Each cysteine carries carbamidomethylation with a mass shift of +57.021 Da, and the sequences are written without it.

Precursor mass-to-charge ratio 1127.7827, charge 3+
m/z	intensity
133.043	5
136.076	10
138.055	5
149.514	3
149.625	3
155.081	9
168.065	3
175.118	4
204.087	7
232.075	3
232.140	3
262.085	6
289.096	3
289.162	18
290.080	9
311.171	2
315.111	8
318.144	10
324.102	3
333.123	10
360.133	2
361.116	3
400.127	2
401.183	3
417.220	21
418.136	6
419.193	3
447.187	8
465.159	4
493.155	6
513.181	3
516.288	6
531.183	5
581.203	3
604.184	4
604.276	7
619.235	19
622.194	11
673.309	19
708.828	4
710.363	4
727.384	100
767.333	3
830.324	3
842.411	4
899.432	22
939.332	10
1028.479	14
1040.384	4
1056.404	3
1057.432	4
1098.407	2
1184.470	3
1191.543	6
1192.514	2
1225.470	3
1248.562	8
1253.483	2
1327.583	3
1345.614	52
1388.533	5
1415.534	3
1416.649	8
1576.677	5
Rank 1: CTACEPGYTGQYCEQCAPGYEGDPNVQGGR (prob. 0.99)
Elemental formula: C137H201N41O52S4; Mass error: +1.1 ppm; Explained intensity: 89%; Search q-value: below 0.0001; Precursor neutral mass: 3380.326 Da
Fragment annotation:
a1 133.043
imm(Y) 136.076
internal-PG 155.081
y1 175.118
internal-AC 232.075
y2 232.140
b2 262.085
internal-QC 289.096
y3 289.162
internal-CE 290.080
internal-PNV 311.171
b3-H2O 315.111
internal-PGY 318.144
internal-YC 324.102
b3 333.123
internal-QCA 360.133
internal-ACE 361.116
internal-CEQ-H2O 400.127
y4 417.220
internal-CEQ 418.136
internal-PGYT 419.193
internal-EPGY 447.187
a4 465.159
b4 493.155
y5 516.288
internal-QYCE 581.203
b5-H2O 604.184
internal-PGYTGQ 604.276
internal-PGYEGD 619.235
b5 622.194
y13²⁺ 673.309
y14²⁺ 708.828
y7-NH3 710.363
y7 727.384
y8 842.411
y9 899.432
b8 939.332
y10 1028.479
b9 1040.384
y11 1191.543
b11 1225.470
y12 1248.562
y13 1345.614
b12 1388.533
y14 1416.649
y15 1576.677

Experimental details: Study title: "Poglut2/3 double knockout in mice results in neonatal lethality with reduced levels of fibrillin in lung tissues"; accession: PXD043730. The analysed material came from Mus musculus. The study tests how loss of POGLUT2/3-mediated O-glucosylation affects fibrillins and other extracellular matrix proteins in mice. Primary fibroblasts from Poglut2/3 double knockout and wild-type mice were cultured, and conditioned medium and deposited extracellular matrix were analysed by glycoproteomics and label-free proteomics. The proteins were cleaved with trypsin. Fragmentation: HCD; instrument: Q Exactive.